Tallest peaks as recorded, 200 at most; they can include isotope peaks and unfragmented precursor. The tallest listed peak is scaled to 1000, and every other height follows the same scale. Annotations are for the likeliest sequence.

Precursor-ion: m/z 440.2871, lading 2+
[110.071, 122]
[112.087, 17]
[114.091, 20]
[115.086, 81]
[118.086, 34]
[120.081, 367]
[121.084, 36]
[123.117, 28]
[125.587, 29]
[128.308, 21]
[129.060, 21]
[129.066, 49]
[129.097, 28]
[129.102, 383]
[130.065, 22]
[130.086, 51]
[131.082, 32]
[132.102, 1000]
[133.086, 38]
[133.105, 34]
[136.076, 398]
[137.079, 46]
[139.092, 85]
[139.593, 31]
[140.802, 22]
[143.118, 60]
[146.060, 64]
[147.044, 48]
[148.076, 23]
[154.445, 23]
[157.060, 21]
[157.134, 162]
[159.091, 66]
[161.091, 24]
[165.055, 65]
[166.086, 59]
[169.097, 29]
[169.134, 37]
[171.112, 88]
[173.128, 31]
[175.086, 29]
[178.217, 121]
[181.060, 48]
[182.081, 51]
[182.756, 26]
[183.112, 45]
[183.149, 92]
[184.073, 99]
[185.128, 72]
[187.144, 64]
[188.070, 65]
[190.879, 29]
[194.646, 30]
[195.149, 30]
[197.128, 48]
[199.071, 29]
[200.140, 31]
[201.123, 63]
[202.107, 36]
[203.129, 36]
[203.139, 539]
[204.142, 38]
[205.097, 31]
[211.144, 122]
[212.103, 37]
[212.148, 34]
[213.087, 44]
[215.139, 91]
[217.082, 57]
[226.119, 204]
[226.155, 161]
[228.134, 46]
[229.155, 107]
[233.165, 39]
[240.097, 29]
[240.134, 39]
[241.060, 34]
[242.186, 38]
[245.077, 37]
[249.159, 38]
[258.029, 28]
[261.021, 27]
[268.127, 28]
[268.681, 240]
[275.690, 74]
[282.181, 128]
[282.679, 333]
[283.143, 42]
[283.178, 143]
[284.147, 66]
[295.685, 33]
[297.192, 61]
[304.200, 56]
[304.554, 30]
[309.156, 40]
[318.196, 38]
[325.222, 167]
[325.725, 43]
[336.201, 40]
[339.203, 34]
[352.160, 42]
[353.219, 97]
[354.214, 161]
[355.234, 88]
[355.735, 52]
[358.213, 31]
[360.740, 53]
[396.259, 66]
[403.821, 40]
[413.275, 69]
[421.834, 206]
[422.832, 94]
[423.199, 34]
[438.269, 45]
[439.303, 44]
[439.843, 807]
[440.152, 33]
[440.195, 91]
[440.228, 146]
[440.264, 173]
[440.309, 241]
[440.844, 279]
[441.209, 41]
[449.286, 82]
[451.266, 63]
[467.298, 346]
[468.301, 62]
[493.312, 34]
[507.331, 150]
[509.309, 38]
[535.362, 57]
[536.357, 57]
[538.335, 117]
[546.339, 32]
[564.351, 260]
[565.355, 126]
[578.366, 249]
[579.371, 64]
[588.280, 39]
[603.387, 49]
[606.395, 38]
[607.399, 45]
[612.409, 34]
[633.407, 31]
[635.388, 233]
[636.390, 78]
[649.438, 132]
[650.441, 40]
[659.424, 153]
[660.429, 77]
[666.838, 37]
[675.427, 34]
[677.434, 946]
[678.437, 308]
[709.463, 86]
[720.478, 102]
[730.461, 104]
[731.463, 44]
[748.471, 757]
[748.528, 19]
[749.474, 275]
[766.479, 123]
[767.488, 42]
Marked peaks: y1 = 132.102, b7 = 677.434, b8 = 748.471, y2 = 203.139, b5 = 467.298, b6(2+) = 282.679, b7 13C = 678.437, b8 13C = 749.474, b6 = 564.351, int. PKAPLA = 578.366, int. PK = 226.155, int. GPKA = 354.214, b7-H2O = 659.424, int. PKAPL = 507.331, int. GPK = 283.178, a7 = 649.438, int. APL = 282.181, b6 13C = 565.355, y8 = 766.479, int. PL = 211.144, b8-H2O = 730.461, a8 = 720.478, int. APLA = 353.219, int. PL-CO = 183.149, b2 = 171.112, y7(2+) = 355.234, y7 = 709.463, b5-H2O = 449.286, b7-H2O 13C = 660.429, y2-H2O = 185.128, y4 = 413.275, b4 = 396.259, int. PKAPLA 13C = 579.371, b5 13C = 468.301, int. PKA = 297.192, a2 = 143.118, a6 = 536.357, y7(2+) 13C = 355.735, a5 = 439.303, b8-H2O 13C = 731.463, y8 13C = 767.488, a7 13C = 650.441, y2 13C = 204.142, int. PL 13C = 212.148, y1 13C = 133.105, y6 = 612.409, b6-H2O = 546.339, int. KA = 200.140, int. AP = 169.097, y1-H2O = 114.091
Possible identities:
- IGPKAPLAL (prob. 0.99)
Mods: none | Share of listed intensity explained: 49% | Backbone bonds with an ion: 8 of 8 | Protein: Hydroxymethylglutaryl-CoA synthase, mitochondrial (HMGCS2, P54868) | Precursor neutral mass: 878.560 Da

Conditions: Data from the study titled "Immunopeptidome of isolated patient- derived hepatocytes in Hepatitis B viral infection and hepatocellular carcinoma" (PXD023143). Sample species: Homo sapiens. The study maps HLA class I peptides presented by primary hepatocytes isolated from liver tissue of patients with HBV infection and/or hepatocellular carcinoma, to find HBV-derived and tumour-associated antigen peptides for immunotherapy. Hepatocytes from tumour-free and tumour tissues were isolated without perfusion, HLA-I complexes were immunoprecipitated, and the eluted peptides were identified by LC-MS/MS. Conditions of this sample: extract: HLA-I bound peptides (immunoprecipitation). No digest: the peptides were measured without adding a protease. Instrument = Orbitrap Fusion Lumos; fragmentation = HCD.